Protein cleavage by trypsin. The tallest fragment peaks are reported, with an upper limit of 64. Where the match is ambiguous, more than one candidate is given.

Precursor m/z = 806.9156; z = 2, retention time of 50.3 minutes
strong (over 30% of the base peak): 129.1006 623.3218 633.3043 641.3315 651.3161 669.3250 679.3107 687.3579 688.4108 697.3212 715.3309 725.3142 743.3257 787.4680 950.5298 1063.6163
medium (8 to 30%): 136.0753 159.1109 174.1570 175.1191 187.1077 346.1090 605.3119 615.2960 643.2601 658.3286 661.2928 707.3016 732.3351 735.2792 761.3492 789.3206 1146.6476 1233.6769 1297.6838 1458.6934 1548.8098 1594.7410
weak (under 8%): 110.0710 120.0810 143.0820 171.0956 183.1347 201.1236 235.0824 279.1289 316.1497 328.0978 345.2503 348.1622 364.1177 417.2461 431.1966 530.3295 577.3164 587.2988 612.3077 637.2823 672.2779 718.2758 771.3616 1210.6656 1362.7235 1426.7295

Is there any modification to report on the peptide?
Yes. Mods: oxidation on M5.

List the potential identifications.
SVESM(+15.99)LYVGTILER
Estimated confidence: 0.99

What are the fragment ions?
{"immonium Y": 136.0753, "a2+": 159.1109, "y1+": 175.1191, "b2+": 187.1077, "b3+": 316.1497, "internal-ESM(+15.99)-H2O": 346.1090, "internal-SM(+15.99)L": 348.1622, "internal-ESM(+15.99)": 364.1177, "y3+": 417.2461, "y4+": 530.3295, "y7+": 787.4680, "y8+": 950.5298, "y9+": 1063.6163, "y10-CH4SO+": 1146.6476, "y11-CH4SO+": 1233.6769, "y11+": 1297.6838, "y12-CH4SO+": 1362.7235, "y12+": 1426.7295}

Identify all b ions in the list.
b2 and b3.

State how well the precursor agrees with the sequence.
We calculate m/z 806.9162, so the error is -0.7 ppm.

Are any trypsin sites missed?
Zero.